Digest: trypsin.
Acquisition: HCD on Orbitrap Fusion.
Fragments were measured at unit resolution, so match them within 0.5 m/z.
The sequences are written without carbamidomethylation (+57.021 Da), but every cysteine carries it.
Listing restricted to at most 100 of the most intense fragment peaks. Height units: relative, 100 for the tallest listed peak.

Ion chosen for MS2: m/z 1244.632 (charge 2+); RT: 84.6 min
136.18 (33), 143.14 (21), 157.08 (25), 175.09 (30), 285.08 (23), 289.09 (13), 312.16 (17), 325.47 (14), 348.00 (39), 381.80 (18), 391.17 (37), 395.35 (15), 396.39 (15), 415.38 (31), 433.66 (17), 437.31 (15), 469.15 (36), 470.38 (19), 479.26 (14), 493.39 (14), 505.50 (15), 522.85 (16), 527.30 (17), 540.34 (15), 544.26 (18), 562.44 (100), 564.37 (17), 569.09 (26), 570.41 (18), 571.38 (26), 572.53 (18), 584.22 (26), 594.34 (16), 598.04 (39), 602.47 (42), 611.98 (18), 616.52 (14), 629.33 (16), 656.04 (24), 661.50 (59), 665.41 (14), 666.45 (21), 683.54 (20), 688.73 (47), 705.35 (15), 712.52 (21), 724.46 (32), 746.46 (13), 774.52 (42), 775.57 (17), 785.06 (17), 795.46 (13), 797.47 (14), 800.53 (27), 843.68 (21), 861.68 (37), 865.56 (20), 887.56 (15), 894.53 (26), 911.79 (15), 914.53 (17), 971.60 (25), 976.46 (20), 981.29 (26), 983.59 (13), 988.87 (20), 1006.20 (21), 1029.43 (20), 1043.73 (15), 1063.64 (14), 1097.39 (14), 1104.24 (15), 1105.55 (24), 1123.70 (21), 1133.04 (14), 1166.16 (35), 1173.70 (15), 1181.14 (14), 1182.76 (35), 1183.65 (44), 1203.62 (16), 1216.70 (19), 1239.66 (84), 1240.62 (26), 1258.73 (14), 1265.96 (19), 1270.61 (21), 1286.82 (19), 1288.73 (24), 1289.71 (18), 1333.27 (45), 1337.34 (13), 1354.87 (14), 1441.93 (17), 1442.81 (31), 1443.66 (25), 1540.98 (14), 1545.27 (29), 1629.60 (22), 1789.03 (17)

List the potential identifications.
AGLTATSVCSVSDGPPTLLVCLNR
Probability: 99%

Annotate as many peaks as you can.
562.44 = y4; 1239.66 = y11; 661.50 = y5; 774.52 = y6; 602.47 = b7; 861.68 = b9; 1182.76 = y10; 175.09 = y1; 894.53 = y16++; 1240.62 = y11 M+1; 971.60 = y8-NH3; 1288.73 = b14-H2O; 683.54 = b8-H2O; 1289.71 = b14-H2O M+1; 775.57 = y6 M+1; 1441.93 = y13; 887.56 = y7; 396.39 = b5-H2O; 1354.87 = y12; 1540.98 = y14

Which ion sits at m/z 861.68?
The signal at m/z 861.68 is annotated b9: the first 9 residues (AGLTATSVC), charge 1+.

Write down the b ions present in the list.
b7 and b9.